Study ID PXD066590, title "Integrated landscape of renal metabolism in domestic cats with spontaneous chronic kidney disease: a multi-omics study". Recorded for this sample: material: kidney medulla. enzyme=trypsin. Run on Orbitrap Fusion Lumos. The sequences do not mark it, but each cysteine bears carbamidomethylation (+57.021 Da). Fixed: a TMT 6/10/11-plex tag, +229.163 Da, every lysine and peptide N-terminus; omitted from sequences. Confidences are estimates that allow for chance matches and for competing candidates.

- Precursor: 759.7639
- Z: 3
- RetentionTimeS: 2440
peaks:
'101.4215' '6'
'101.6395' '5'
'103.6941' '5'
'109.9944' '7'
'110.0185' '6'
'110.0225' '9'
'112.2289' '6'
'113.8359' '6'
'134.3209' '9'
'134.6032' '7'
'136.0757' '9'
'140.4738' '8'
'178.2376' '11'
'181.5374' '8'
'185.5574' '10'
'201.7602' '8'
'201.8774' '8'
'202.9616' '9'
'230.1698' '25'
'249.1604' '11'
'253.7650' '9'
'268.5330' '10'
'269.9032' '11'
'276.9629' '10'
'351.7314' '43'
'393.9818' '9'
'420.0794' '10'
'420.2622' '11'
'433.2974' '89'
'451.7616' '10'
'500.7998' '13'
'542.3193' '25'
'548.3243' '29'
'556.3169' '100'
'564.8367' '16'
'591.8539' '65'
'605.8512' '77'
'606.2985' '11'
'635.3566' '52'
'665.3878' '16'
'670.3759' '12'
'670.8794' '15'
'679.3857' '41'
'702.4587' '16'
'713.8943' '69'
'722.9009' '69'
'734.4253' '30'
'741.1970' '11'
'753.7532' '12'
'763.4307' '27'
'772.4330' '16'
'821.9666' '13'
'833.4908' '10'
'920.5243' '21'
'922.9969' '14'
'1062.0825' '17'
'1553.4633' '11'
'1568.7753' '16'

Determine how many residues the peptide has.
Its length is 15 residues.

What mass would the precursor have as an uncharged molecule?
2276.270 Da, the result of (m/z minus 1.00728) times 3.

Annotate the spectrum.
cleaved tag 230.1698, b2^2 351.7314, b3^2 420.2622, y2 433.2974, y7-H2O^2 451.7616, y3 548.3243, b6^2 556.3169, b7^2 605.8512, y4 635.3566, b8-H2O^2 670.3759, b8-H2O^2 13C 670.8794, b8^2 679.3857, b2 702.4587, b9-H2O^2 713.8943, b9^2 722.9009, y5 734.4253, b10-H2O^2 763.4307, b10^2 772.4330, b11^2 821.9666, y6 833.4908, y7 920.5243, b13^2 922.9969

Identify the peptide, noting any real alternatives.
  KDHSGQVFSVVSN(+0.98)GK - very high